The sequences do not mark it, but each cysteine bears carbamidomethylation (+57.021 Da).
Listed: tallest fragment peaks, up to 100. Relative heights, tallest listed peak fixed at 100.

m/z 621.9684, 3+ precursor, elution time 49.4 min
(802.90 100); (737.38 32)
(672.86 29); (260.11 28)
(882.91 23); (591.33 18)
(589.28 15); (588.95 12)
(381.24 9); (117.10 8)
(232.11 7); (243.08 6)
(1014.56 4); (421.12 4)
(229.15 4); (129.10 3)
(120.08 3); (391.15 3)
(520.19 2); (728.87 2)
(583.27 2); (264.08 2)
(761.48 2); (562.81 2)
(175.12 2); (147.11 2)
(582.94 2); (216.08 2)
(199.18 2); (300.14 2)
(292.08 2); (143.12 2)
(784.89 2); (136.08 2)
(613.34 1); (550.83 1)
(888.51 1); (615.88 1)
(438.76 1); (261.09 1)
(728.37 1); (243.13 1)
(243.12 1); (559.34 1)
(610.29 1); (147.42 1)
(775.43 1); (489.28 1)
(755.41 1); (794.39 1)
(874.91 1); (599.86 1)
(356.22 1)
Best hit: VCMEYGFTDFRGLLR, very high, 99%
Mods: only the fixed ones; Elemental formula: C83H126N22O23S2; Error: +1.4 ppm; Explained intensity: 85%; Neutral mass: 1862.883 Da
Fragment ions: 175.12 [y1 +R]; 761.48 [y6]; 381.24 [y6 2+]; 438.76 [y7 2+ +D]; 489.28 [y8 2+ +T]; 562.81 [y9 2+ +F]; 591.33 [y10 2+ +G]; 672.86 [y11 2+ +Y]; 737.38 [y12 2+ +E]; 802.90 [y13 2+ +M]; 882.91 [y14 2+ +C]; 588.95 [y14 3+]; 260.11 [b2 +VC]; 391.15 [b3 +M]; 520.19 [b4 +E]; 728.37 [y12-H2O 2+]; 794.39 [y13-NH3 2+]; 232.11 [a2]; 243.08 [internal ME-H2O]; 261.09 [internal ME]; 264.08 [internal CM-CO]; 292.08 [internal CM]; 421.12 [internal CME]; 120.08 [imm. F]; 136.08 [imm. Y]; 589.28 [y14 3+ iso1]

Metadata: Experimental condition: run type: standard. Peptides were fragmented with HCD. The sample consists of synthetic peptides.